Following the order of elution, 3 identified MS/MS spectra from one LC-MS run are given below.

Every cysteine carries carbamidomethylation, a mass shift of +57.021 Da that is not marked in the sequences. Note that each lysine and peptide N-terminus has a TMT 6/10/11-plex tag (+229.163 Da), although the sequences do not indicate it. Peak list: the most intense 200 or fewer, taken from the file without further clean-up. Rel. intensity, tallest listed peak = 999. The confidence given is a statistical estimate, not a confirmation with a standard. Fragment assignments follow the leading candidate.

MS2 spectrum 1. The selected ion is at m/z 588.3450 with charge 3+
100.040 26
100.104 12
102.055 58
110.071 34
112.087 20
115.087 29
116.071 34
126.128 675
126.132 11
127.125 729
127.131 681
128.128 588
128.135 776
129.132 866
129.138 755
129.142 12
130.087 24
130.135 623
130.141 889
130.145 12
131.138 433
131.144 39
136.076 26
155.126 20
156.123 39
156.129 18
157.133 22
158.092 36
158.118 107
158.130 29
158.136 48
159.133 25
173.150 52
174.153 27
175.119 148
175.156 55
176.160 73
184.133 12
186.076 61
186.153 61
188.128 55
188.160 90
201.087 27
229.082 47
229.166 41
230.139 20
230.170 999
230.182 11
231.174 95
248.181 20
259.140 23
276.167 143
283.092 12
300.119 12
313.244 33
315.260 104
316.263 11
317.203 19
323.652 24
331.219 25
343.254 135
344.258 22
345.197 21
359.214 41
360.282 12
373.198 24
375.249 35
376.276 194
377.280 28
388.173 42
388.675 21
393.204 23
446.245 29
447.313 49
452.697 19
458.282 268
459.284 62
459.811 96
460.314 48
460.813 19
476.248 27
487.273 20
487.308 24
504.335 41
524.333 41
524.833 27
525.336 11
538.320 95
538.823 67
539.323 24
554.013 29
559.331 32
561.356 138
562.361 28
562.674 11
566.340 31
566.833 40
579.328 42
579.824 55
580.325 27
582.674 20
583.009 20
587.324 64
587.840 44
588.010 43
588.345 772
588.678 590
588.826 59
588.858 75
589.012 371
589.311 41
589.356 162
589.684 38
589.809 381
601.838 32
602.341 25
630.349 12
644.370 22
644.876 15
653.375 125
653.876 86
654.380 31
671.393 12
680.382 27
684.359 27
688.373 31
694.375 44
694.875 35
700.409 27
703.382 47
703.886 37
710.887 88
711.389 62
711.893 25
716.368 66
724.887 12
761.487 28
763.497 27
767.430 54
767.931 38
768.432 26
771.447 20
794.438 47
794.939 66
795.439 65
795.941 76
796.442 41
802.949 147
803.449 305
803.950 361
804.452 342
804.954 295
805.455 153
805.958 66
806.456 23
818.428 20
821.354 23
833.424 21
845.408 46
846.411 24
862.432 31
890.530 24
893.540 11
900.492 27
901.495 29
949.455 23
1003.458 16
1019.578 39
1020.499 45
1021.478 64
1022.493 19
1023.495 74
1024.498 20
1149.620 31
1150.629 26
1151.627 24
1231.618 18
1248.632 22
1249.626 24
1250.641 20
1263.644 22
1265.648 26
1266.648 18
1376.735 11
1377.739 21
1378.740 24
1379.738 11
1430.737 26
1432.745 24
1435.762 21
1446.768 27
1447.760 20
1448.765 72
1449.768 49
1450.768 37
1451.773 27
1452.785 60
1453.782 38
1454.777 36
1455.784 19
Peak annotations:
mz,ion
230.17,whole tag
130.14,tag reporter
129.13,tag reporter
128.14,tag reporter
588.35,parent^3
129.14,tag reporter
127.13,tag reporter
127.13,tag reporter
126.13,tag reporter
130.14,tag reporter
588.68,parent^3 isotope
128.13,tag reporter
131.14,tag reporter
589.01,parent^3 2nd isotope
458.28,b2
376.28,y1
561.36,y3
343.25,b1
653.38,y7^2
315.26,a1
459.81,y4^2
231.17,whole tag isotope
710.89,y8^2
653.88,y7^2 isotope
716.37,b4
459.28,b2 isotope
711.39,y8^2 isotope
102.06,E immonium
460.31,y4^2 isotope
845.41,b5
694.38,b8^2
524.33,y5^2
504.34,y2
131.14,tag reporter
694.88,b8^2 isotope
601.84,b6^2
559.33,a3
654.38,y7^2 2nd isotope
688.37,a4
377.28,y1 isotope
562.36,y3 isotope
524.83,y5^2 isotope
711.89,y8^2 2nd isotope
602.34,b6^2 isotope
846.41,b5 isotope
487.31,y2-NH3
344.26,b1 isotope
644.37,y7-H2O^2
582.67,parent-NH3^3
583.01,parent-NH3^3 isotope
460.81,y4^2 2nd isotope
644.88,y7-H2O^2 isotope
129.14,tag reporter
630.35,b7^2
130.15,tag reporter
316.26,a1 isotope
525.34,y5^2 2nd isotope
126.13,tag reporter
Best hit: IDEEEKGQK
Confidence: 99%
Alternatives: nothing close
Modifications: only the fixed ones; Error: +2.9 ppm; Bond coverage: 7 of 8; Stretches of unproven order: none

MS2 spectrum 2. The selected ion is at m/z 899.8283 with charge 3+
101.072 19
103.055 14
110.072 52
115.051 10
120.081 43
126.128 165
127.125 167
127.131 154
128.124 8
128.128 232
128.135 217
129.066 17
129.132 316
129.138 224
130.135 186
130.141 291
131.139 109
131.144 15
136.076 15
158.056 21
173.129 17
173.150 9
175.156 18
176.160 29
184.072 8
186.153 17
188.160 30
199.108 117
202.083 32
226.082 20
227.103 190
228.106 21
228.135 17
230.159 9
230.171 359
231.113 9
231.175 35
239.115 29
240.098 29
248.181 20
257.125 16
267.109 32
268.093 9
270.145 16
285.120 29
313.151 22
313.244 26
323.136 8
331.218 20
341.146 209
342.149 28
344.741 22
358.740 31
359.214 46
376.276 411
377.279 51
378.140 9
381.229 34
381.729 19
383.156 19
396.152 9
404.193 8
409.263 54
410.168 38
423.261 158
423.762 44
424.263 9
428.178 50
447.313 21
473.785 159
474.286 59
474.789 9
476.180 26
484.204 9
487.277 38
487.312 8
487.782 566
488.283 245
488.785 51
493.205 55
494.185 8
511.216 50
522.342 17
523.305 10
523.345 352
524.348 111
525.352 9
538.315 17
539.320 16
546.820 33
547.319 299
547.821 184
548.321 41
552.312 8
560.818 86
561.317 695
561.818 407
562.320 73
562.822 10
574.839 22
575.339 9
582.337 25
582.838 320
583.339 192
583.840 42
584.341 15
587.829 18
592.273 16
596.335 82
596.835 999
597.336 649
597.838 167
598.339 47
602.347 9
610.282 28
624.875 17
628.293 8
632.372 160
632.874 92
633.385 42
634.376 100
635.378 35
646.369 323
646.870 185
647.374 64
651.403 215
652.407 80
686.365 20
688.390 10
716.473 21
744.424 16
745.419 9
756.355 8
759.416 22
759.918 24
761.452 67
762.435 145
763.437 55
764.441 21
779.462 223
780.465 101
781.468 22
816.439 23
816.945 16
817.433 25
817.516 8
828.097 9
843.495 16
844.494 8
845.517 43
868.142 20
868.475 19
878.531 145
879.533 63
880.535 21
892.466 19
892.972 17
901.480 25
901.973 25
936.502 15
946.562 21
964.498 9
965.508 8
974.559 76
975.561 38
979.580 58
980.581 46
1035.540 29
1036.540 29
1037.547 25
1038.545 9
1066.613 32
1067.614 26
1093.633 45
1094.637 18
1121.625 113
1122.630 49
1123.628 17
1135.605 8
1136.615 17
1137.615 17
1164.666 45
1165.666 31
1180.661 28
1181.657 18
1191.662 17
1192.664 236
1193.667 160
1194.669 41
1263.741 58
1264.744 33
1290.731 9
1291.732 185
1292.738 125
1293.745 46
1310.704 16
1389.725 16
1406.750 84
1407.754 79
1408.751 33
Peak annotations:
mz,ion
596.84,b6^2
561.32,b5^2
597.34,b6^2 isotope
487.78,b4^2
376.28,y1
561.82,b5^2 isotope
230.17,whole tag
523.35,y2
646.37,b7^2
129.13,tag reporter
130.14,tag reporter
488.28,b4^2 isotope
1192.66,b6
128.13,tag reporter
129.14,tag reporter
779.46,y4
128.14,tag reporter
651.40,y3
341.15,int PEN
227.10,int PE
130.14,tag reporter
1291.73,b7
646.87,b7^2 isotope
597.84,b6^2 2nd isotope
127.13,tag reporter
126.13,tag reporter
1193.67,b6 isotope
423.26,b3^2
127.13,tag reporter
762.44,y4-NH3
878.53,y5
1292.74,b7 isotope
199.11,int PE-CO
1121.63,b5
524.35,y2 isotope
131.14,tag reporter
780.47,y4 isotope
634.38,y3-NH3
1406.75,y10
652.41,y3 isotope
1407.75,y10 isotope
974.56,b4
562.32,b5^2 2nd isotope
761.45,y4-H2O
647.37,b7^2 2nd isotope
879.53,y5 isotope
979.58,y6
1263.74,a7
763.44,y4-NH3 isotope
488.79,b4^2 2nd isotope
377.28,y1 isotope
428.18,int PENS
1122.63,b5 isotope
598.34,b6^2 3rd isotope
1293.75,b7 2nd isotope
980.58,y6 isotope
359.21,b1
1093.63,a5
1164.67,a6
423.76,b3^2 isotope
845.52,b3
120.08,F immonium
1194.67,b6 2nd isotope
975.56,b4 isotope
231.18,whole tag isotope
635.38,y3-NH3 isotope
1408.75,y10 2nd isotope
1264.74,a7 isotope
1066.61,y7
202.08,int NS
1165.67,a6 isotope
358.74,b2^2
1180.66,y8
342.15,int PEN isotope
1067.61,y7 isotope
901.97,b12-H2O^2 isotope
901.48,b12-H2O^2
759.92,b9^2 isotope
816.44,b10^2
759.42,b9^2
781.47,y4 2nd isotope
716.47,b2
764.44,y4-NH3 2nd isotope
946.56,a4
228.11,int PE isotope
880.54,y5 2nd isotope
331.22,a1
101.07,Q immonium
1181.66,y8 isotope
587.83,b6-H2O^2
1094.64,a5 isotope
1123.63,b5 2nd isotope
228.14,int VQ
1389.73,y10-NH3
257.13,int QQ
816.95,b10^2 isotope
131.14,tag reporter
562.82,b5^2 3rd isotope
525.35,y2 2nd isotope
424.26,b3^2 2nd isotope
487.31,int KE
184.07,int NS-H2O
323.14,int PEN-H2O
128.12,tag reporter
817.52,a3
628.29,int PENSTV
404.19,int QQF
552.31,b5-H2O^2
Best hit: EKEEFAVPENSTVQQFK
Confidence: 99%
Alternatives: nothing close
Modifications: only the fixed ones; Error: +0.0 ppm; Bond coverage: 15 of 16; Stretches of unproven order: P8-E9

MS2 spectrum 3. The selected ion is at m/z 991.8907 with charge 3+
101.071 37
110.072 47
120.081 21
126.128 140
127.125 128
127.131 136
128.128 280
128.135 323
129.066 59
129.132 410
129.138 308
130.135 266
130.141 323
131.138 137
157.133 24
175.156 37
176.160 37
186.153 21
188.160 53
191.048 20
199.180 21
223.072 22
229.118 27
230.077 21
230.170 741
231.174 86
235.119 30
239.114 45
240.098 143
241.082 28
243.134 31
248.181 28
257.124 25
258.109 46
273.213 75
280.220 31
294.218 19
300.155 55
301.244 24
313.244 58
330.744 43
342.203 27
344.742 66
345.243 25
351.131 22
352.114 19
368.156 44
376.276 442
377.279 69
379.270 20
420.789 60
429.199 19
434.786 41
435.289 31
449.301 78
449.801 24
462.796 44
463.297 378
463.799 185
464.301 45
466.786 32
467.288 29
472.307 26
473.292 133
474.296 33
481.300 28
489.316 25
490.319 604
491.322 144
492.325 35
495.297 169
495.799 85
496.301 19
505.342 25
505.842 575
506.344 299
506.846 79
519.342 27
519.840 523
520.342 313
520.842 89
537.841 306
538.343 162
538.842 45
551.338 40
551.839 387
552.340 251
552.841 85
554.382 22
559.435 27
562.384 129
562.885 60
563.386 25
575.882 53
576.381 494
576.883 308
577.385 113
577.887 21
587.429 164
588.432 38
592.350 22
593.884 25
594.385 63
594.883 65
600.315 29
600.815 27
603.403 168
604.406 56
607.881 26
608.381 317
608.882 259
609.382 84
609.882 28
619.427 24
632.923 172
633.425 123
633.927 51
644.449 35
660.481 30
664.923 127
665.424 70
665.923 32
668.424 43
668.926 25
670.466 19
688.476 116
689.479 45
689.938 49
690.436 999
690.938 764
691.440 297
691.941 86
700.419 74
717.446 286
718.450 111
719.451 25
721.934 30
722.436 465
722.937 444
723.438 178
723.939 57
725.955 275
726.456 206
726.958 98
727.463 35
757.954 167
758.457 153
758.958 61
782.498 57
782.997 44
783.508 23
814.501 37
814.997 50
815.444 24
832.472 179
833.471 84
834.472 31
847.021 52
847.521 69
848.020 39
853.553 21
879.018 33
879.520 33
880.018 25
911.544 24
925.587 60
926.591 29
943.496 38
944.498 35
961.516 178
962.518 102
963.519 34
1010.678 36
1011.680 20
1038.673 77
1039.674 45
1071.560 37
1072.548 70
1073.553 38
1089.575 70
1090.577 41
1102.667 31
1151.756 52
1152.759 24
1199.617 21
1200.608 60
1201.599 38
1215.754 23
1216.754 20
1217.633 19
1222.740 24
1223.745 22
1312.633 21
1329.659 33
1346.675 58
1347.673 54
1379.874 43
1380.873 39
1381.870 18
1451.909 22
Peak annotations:
mz,ion
230.17,whole tag
490.32,y2
722.44,b9^2
722.94,b9^2 isotope
376.28,y1
129.13,tag reporter
551.84,b6^2
128.14,tag reporter
130.14,tag reporter
608.38,b7^2
129.14,tag reporter
717.45,y4
128.13,tag reporter
130.14,tag reporter
608.88,b7^2 isotope
552.34,b6^2 isotope
832.47,y5
723.44,b9^2 2nd isotope
961.52,y6
495.30,b5^2
603.40,y3
757.95,b10^2
587.43,b1
758.46,b10^2 isotope
491.32,y2 isotope
240.10,int EQ-H2O
126.13,tag reporter
131.14,tag reporter
127.13,tag reporter
473.29,y2-NH3
127.13,tag reporter
664.92,b8^2
688.48,b2
718.45,y4 isotope
962.52,y6 isotope
231.17,whole tag isotope
495.80,b5^2 isotope
552.84,b6^2 2nd isotope
609.38,b7^2 2nd isotope
833.47,y5 isotope
1038.67,b6-CH4SO
700.42,y4-NH3
665.42,b8^2 isotope
1072.55,y7-NH3
1089.58,y7
377.28,y1 isotope
344.74,b2^2
758.96,b10^2 2nd isotope
1200.61,y8-NH3
925.59,b5-CH4SO
1346.68,y9
723.94,b9^2 3rd isotope
604.41,y3 isotope
300.16,int LDA
1347.67,y9 isotope
1151.76,b7-CH4SO
815.00,b11^2 isotope
258.11,int EQ
689.48,b2 isotope
1039.67,b6-CH4SO isotope
1379.87,b9-CH4SO
1090.58,y7 isotope
1380.87,b9-CH4SO isotope
1073.55,y7-NH3 isotope
588.43,b1 isotope
814.50,b11^2
1071.56,y7-H2O
101.07,Q immonium
492.33,y2 2nd isotope
963.52,y6 2nd isotope
1329.66,y9-NH3
879.02,b12^2
879.52,b12^2 isotope
474.30,y2-NH3 isotope
665.92,b8^2 2nd isotope
466.79,b4^2
243.13,int LE
834.47,y5 2nd isotope
1102.67,b6
660.48,a2
467.29,b4^2 isotope
600.32,y8-H2O^2
926.59,b5-CH4SO isotope
609.88,b7^2 3rd isotope
559.44,a1
342.20,int ILD
600.82,y8-H2O^2 isotope
229.12,int LD
472.31,y2-H2O
719.45,y4 2nd isotope
257.12,int QQ
880.02,b12^2 2nd isotope
345.24,b2^2 isotope
1152.76,b7-CH4SO isotope
815.44,y5-NH3
1215.75,b7
230.08,int DN
1199.62,y8-H2O
1216.75,b7 isotope
294.22,b1^2
1217.63,y8
670.47,b2-H2O
496.30,b5^2 2nd isotope
429.20,int DALE
1381.87,b9-CH4SO 2nd isotope
Best hit: KTPM[Oxidation]GIILDALEQQEDNINK
Confidence: 99%
Alternatives: nothing close
Modifications: oxidation on M4; Error: +1.4 ppm; Bond coverage: 18 of 19; Stretches of unproven order: P3-M4

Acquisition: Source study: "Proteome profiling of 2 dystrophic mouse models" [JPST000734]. Origin (species): Mus musculus. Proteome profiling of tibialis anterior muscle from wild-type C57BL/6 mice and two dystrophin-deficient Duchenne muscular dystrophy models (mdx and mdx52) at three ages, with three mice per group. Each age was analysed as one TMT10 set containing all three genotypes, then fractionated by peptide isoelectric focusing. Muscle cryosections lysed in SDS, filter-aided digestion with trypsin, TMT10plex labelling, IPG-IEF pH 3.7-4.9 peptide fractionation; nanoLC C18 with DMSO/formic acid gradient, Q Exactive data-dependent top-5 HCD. The sample: strain: C57BL/6 background; material: tibialis anterior muscle; health: mixed: healthy and Duchenne muscular dystrophy models; multiplexed genotypes: wild type, mdx, mdx52 (3 mice each); fraction: IEF fraction 47. The peptides result from digestion with trypsin. Mass spectrometer Q Exactive, fragmentation HCD.